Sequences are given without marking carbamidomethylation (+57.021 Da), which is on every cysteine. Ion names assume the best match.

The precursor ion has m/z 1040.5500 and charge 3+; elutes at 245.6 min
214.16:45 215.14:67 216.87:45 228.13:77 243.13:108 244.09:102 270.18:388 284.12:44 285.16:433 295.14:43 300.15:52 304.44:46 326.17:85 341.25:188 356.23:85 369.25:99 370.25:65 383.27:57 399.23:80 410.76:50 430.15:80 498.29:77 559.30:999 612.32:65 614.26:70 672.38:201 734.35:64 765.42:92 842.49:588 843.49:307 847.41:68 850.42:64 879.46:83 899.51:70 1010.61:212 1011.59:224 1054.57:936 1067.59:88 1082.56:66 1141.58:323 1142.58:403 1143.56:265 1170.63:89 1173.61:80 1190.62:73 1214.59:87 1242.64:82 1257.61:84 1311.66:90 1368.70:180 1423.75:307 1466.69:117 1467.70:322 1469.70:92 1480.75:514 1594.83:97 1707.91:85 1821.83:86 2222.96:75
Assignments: 559.30 y4, 672.38 y5 +I, 842.49 y7 +GL, 1054.57 y9 +PD, 1141.58 y10 +S, 1423.75 y13 +PNA, 1480.75 y14 +G, 1067.59 y20++, 1190.62 y22++ +N(deam)M, 1368.70 y25++ +DQL, 285.16 b3 +GLN, 228.13 int(LN), 244.09 int(DQ), 399.23 int(DGLI), 1142.58 y10 isotope
Interpretation: GLNVDQLN(deam)MLGEKLLGPNASPDGLIPWTR (probable, 85%)
Modifications: deamidation on N8
Formula: C138H223N37O43S
Matched intensity: 53%
Backbone bonds with an ion: 11 of 28
Organism: Homo sapiens
Stretches of unproven order: G1-N3, D5-L7, N8-M9, L10-L15, P17-A19, P21-D22, G23-L24, P26-R29

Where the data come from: Sample origin: Homo sapiens. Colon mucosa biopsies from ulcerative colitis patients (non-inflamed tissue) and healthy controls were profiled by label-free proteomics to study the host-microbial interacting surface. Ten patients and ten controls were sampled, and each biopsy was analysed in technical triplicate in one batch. Sample conditions: material: colon mucosa biopsy (sigmoid); clinical group: ulcerative colitis (non-inflamed tissue); method: nanoLC C18, Q Exactive Plus, positive DDA, label-free. Peptides were generated by digestion with trypsin. The experiment used HCD for fragmentation.